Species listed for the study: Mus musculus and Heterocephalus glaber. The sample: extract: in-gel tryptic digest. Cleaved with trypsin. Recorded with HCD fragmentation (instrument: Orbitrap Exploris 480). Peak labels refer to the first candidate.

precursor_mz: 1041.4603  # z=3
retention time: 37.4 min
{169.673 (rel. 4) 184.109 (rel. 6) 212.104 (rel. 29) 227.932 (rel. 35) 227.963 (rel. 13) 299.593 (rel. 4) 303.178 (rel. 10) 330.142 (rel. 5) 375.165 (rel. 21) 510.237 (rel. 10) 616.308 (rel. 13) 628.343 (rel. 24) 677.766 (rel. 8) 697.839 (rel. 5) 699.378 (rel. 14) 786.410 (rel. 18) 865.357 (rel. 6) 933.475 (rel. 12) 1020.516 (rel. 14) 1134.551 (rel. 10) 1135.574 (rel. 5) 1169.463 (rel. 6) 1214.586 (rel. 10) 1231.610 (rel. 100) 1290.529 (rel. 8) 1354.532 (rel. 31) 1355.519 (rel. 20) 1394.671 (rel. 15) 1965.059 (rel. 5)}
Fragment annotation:
m/z 1231.610: y11
m/z 1354.532: b13
m/z 212.104: int. PN
m/z 628.343: y5
m/z 375.165: int. PNY
m/z 786.410: y7
m/z 1394.671: y12
m/z 699.378: y6
m/z 1020.516: y9
m/z 616.308: y11^2
m/z 933.475: y8
m/z 1214.586: y11-NH3
m/z 303.178: y2
m/z 1134.551: y10
m/z 1290.529: b13-CH4SO
m/z 677.766: b13^2
m/z 184.109: int. PN-CO
m/z 697.839: y12^2
Leading candidate: DGPM(ox)C(cam)VNHNQGGAPNYYPNSFSAPVEQR (fairly high)
Formula: C132H192N40O45S2 | Monoisotopic mass: 3121.3407 Da | Mass error: +5.9 ppm | Matched intensity: 75% | Backbone bonds with an ion: 10 of 27 | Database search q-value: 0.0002